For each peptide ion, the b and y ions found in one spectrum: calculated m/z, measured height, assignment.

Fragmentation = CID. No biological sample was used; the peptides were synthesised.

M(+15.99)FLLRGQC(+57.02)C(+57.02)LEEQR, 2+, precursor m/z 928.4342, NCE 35
295.111 3 b2
303.178 68 y2
408.195 16 b3
432.220 63 y3
497.708 3 y7²⁺
521.279 3 b4
561.263 9 y4
591.764 2 b9²⁺
648.307 3 b10²⁺
668.298 10 y10²⁺
674.347 17 y5
677.380 24 b5
712.828 1 b11²⁺
724.840 9 y11²⁺
734.402 5 b6
777.349 5 b12²⁺
781.382 32 y12²⁺
834.377 17 y6
841.378 7 b13²⁺
854.917 24 y13²⁺
862.460 18 b7
994.408 22 y7
1022.491 7 b8
1122.467 15 y8
1179.488 100 y9
1182.522 5 b9
1295.606 15 b10
1424.648 58 b11
1553.691 87 b12
1561.757 1 y12
1681.750 18 b13

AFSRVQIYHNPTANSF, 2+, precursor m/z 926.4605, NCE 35
306.145 1 b3
367.161 2 y3
438.198 1 y4
444.204 1 y8²⁺
462.246 3 b4
483.264 1 b8²⁺
525.736 1 y9²⁺
539.246 1 y5
551.793 4 b9²⁺
561.314 3 b5
582.278 1 y10²⁺
608.815 23 b10²⁺
636.299 43 y6
646.307 1 y11²⁺
657.341 4 b11²⁺
689.373 11 b6
695.841 1 y12²⁺
707.865 9 b12²⁺
743.383 20 b13²⁺
750.342 15 y7
773.892 1 y13²⁺
800.405 41 b14²⁺
802.457 36 b7
817.408 5 y14²⁺
843.921 20 b15²⁺
887.401 19 y8
890.942 1 y15²⁺
965.520 33 b8
1050.464 23 y9
1102.579 57 b9
1163.548 6 y10
1216.622 100 b10
1291.607 1 y11
1313.675 1 b11
1390.675 2 y12
1414.723 1 b12
1485.760 2 b13
1546.776 1 y13
1599.803 1 b14
1633.808 1 y14

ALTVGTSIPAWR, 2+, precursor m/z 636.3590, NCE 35
185.128 1 b2
286.176 4 b3
361.198 2 y2
385.245 6 b4
432.235 2 y3
442.266 5 b5
444.240 1 y8²⁺
493.775 1 y9²⁺
529.288 100 y4
543.314 7 b6
544.298 16 y10²⁺
630.346 1 b7
642.372 13 y5
729.404 19 y6
743.430 26 b8
830.452 15 y7
840.483 1 b9
887.473 42 y8
911.520 1 b10
986.542 8 y9
1087.589 2 y10
1097.599 2 b11

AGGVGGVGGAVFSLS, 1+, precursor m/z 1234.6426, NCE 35
399.199 1 b6
453.234 5 y4
498.267 6 b7
552.303 4 y5
555.289 2 b8
612.310 3 b9
623.340 3 y6
680.361 15 y7
683.347 17 b10
737.383 21 y8
782.416 38 b11
836.451 4 y9
893.473 9 y10
929.484 46 b12
950.494 21 y11
1016.516 27 b13
1049.563 3 y12
1106.584 15 y13
1129.600 100 b14
1163.605 2 y14

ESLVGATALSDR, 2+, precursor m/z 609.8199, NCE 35
175.119 1 y1
217.082 1 b2
290.146 4 y2
330.166 9 b3
367.196 1 y7²⁺
377.178 20 y3
429.234 13 b4
445.241 4 y9²⁺
486.256 2 b5
490.262 19 y4
501.783 7 y10²⁺
545.299 1 y11²⁺
557.293 5 b6
561.299 20 y5
658.341 4 b7
662.347 36 y6
729.378 4 b8
733.384 14 y7
790.405 100 y8
842.462 6 b9
889.474 21 y9
929.494 2 b10
1002.558 2 y10
1044.521 1 b11
1089.590 1 y11